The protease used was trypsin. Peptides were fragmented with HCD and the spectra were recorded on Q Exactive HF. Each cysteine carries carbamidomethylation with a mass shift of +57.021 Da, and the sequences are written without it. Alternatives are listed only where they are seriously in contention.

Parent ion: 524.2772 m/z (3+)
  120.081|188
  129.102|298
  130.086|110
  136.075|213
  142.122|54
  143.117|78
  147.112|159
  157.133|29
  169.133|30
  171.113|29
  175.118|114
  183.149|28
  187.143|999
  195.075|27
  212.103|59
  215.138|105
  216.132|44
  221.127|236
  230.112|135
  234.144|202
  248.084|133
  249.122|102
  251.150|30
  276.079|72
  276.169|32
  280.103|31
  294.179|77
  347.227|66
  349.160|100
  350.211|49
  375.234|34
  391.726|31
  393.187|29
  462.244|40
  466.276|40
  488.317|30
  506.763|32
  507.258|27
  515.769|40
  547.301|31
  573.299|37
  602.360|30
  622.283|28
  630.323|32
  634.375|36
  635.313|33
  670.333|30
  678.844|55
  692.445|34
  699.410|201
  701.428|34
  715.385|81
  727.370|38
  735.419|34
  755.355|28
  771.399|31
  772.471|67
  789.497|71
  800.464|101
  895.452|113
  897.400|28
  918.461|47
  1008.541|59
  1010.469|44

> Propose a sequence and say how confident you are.
TLPNHLCTSSLLSK (99%)

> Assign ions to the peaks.
147.11 → y1
234.14 → y2
347.23 → y3
634.38 → y6
735.42 → y7
895.45 → y8
1008.54 → y9
573.30 → y10^2
630.32 → y11^2
678.84 → y12^2
215.14 → b2
129.10 → y1-H2O
130.09 → y1-NH3
216.13 → y2-H2O
670.33 → y12-NH3^2
294.18 → b3-H2O
187.14 → a2
349.16 → int. PNH
462.24 → int. LPNH